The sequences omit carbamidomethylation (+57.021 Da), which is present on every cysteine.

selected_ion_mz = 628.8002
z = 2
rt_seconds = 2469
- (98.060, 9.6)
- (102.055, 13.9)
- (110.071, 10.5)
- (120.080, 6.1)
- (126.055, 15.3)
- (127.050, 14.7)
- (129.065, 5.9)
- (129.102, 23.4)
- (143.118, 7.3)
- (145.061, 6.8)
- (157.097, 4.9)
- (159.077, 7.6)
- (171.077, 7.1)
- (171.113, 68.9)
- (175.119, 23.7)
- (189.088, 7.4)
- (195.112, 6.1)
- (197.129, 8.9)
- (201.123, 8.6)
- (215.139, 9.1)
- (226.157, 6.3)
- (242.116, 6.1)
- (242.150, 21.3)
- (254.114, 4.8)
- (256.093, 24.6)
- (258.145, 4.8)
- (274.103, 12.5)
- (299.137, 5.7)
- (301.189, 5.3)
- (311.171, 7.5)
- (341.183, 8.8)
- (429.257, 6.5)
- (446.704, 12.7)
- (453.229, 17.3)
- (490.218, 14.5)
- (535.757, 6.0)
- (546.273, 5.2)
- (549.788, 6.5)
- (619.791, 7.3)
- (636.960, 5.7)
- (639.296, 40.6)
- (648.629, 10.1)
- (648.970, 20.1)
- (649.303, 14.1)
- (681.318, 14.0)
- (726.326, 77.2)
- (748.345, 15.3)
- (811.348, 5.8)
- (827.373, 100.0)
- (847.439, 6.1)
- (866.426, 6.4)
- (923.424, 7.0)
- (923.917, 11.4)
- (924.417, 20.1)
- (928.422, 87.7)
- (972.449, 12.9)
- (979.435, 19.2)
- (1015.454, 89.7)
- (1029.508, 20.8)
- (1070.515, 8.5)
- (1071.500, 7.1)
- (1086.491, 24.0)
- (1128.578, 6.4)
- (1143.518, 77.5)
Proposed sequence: LGASTTSGEMFR (very strong)
PTMs: none
Theoretical neutral mass: 1255.5867 Da
Intensity explained: 65%
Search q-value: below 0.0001
From protein: Dynein heavy chain, cytoplasmic (TGME49_294550, S8FCG7)
Location: 598-609
Protein's organism: Toxoplasma gondii
Observed mass: 1255.586 Da
Order taken from the database: G8-E9, M10-F11
Fragment matches: 827.37 y7 | 1015.45 y9 | 928.42 y8 | 1143.52 y11 | 726.33 y6 | 171.11 b2 | 639.30 y5 | 256.09 internal SGE-H2O | 1086.49 y10 | 175.12 y1 | 242.15 b3 | 453.23 y3 | 127.05 internal SG-H2O | 102.06 Imm-E | 274.10 internal SGE | 159.08 internal AS | 311.17 b4-H2O | 189.09 internal ST | 619.79 precursor-H2O(2+) | 143.12 a2 | 171.08 internal ST-H2O | 145.06 internal SG | 120.08 Imm-F | 129.07 internal GA

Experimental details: Species sampled: Toxoplasma gondii ME49. Recorded for this sample: strain: ME49; extract: in-gel tryptic digest. Proteolysis: trypsin. Mass spectrometer: Orbitrap Eclipse.